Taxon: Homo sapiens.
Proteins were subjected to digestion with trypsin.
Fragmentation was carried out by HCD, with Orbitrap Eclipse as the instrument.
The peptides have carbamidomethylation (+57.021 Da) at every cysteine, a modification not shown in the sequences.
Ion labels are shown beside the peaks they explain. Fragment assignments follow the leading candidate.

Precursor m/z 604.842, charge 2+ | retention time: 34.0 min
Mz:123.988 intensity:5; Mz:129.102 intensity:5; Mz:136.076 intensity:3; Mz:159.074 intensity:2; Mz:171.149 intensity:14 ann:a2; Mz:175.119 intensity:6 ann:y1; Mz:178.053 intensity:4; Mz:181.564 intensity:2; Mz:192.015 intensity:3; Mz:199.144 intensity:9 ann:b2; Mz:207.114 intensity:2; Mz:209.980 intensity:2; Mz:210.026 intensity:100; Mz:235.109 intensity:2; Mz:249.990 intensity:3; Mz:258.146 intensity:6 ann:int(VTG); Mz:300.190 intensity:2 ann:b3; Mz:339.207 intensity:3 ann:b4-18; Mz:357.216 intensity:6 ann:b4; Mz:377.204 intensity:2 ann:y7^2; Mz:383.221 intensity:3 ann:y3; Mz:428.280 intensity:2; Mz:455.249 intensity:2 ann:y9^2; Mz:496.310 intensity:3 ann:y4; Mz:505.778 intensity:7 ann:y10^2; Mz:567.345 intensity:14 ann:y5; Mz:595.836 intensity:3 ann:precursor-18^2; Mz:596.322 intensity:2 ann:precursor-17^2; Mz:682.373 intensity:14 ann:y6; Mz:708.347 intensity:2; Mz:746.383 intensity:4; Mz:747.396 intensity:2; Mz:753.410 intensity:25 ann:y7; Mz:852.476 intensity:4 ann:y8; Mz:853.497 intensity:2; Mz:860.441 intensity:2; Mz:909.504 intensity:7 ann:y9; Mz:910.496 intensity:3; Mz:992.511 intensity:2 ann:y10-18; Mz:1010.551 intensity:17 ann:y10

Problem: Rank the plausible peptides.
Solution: VVTGVAN[Deamidated]ALAHR [high, 99%]

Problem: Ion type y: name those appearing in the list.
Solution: y1, y3, y4, y5, y6, y7, y8, y9 and y10.

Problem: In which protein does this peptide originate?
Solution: Hemoglobin fetal subunit beta (P02081, Bos taurus), residues 132 to 143.